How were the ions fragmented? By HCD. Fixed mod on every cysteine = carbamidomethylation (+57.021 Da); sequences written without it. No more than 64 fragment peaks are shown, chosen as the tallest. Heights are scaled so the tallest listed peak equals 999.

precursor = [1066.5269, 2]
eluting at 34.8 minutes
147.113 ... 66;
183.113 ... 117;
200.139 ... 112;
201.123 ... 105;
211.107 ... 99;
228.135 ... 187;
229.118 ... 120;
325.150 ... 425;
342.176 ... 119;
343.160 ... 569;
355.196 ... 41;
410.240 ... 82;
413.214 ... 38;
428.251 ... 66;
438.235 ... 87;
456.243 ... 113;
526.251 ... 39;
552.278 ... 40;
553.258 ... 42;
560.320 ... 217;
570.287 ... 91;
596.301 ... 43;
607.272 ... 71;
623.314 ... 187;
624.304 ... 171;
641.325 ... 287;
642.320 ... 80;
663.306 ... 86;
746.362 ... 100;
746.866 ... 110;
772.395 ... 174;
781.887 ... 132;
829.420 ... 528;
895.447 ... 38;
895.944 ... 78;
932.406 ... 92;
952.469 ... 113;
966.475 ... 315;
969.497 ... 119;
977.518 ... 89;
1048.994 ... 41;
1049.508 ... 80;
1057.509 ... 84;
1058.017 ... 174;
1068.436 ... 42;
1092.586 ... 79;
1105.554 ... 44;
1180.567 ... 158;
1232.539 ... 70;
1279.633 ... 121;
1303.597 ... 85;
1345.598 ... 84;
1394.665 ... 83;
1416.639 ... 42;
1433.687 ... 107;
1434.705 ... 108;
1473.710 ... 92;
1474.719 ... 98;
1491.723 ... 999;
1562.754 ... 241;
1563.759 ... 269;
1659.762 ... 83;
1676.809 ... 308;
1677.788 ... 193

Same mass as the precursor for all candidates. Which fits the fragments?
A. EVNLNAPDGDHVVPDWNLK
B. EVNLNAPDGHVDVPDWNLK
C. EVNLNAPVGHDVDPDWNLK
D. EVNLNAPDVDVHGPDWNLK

Answer: D

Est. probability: 0.99
Explained peaks: 1491.723: y13, 343.160: b3, 829.420: y7, 325.150: b3-H2O, 966.475: y8, 1676.809: y15, 641.325: b6, 1563.759: y14 isotope, 1562.754: y14, 560.320: y4, 228.135: int. NL, 623.314: b6-H2O, 772.395: y6, 1058.017: precursor-NH3++, 624.304: b6-NH3, 1180.567: y10, 781.887: y14++, 1279.633: y11, 229.118: b2, 342.176: int. NLN, 456.243: b4, 952.469: b9, 200.139: int. NL-CO, 746.866: y13++ isotope, 201.123: a2, 746.362: y13++, 211.107: b2-H2O, 1474.719: y13-H2O isotope, 1473.710: y13-H2O, 570.287: b5, 438.235: b4-H2O, 663.306: int. PDVDVH, 1057.509: precursor-H2O++, 1659.762: y15-NH3, 1394.665: y12, 895.944: y16++ isotope, 428.251: a4, 147.113: y1, 553.258: b5-NH3, 552.278: b5-H2O, 526.251: int. PDVDV, 413.214: int. NLNA, 895.447: y16++